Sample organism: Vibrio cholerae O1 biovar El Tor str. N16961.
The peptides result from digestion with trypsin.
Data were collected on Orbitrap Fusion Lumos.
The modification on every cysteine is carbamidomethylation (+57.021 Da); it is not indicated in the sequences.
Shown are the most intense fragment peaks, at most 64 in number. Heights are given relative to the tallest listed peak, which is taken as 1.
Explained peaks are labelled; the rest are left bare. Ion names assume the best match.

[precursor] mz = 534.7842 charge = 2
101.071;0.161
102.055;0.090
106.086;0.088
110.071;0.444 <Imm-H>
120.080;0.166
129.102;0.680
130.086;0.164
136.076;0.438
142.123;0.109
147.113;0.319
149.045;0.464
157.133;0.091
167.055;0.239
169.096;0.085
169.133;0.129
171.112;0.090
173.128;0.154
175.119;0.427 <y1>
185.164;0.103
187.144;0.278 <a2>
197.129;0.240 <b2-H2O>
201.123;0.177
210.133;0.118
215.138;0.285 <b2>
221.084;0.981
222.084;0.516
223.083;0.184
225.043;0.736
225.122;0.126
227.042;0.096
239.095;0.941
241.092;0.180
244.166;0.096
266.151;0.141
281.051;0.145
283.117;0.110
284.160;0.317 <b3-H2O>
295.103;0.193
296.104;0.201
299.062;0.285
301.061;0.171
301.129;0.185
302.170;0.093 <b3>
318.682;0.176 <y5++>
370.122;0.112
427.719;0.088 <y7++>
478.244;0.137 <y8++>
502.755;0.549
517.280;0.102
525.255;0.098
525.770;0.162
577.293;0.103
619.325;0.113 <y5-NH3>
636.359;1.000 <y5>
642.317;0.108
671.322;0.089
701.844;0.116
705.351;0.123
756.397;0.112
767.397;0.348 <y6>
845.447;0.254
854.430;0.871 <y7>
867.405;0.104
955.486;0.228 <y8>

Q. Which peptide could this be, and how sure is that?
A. {"LTSMPNLHR": "confident, 99%"}

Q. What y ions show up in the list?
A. y1, y5, y6, y7 and y8.